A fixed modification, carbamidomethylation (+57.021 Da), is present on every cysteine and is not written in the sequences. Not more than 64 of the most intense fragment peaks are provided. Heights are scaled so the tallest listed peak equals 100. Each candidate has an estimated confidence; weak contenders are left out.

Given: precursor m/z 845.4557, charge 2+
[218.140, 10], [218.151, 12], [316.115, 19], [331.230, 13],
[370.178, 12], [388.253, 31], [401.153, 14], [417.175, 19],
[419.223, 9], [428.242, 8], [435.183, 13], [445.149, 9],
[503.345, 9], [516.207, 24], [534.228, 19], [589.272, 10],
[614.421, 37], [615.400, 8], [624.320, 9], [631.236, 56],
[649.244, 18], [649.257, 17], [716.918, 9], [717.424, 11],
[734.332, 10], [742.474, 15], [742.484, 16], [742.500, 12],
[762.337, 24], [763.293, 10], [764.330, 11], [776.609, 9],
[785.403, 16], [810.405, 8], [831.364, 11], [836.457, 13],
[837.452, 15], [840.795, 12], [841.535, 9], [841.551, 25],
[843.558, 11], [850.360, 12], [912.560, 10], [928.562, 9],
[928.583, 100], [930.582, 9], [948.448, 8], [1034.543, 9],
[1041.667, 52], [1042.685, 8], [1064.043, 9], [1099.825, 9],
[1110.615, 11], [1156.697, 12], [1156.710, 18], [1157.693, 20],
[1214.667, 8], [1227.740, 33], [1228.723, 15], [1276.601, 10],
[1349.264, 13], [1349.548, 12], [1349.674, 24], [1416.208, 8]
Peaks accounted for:
218.151 → y2 +AK
331.230 → y3 +I
388.253 → y4 +G
614.421 → y6 +IL
742.484 → y7 +Q
841.551 → y8 +V
928.583 → y9 +S
1041.667 → y10 +L
1156.697 → y11 +D
1227.740 → y12 +A
316.115 → b3 +EEG
534.228 → b5 +FA
649.244 → b6 +D
762.337 → b7 +L
948.448 → b9 +SV
516.207 → b5-H2O
631.236 → b6-H2O
831.364 → b8-H2O
734.332 → a7
836.457 → precursor-H2O++
Best hit: EEGFADLSVQILGIAK (99%)
Chemical formula: C76H124N18O25; Precursor error: -1.0 ppm; Matched intensity: 51%; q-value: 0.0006; From protein: Ferritin-like diiron domain-containing protein (NEF87_002171, A0ABY6HTK6); Neutral mass: 1688.897 Da; Order not fixed by the main ion series: E1-G3, A15-K16

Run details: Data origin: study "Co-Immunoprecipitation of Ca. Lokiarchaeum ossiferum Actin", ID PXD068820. The specimen is from Candidatus Lokiarchaeum ossiferum. Sample conditions: material: formaldehyde-crosslinked cell lysate; treatment: IgG beads (control); extract: immunoprecipitation, on-bead digest. Digestion: trypsin. Instrument for these spectra: timsTOF HT.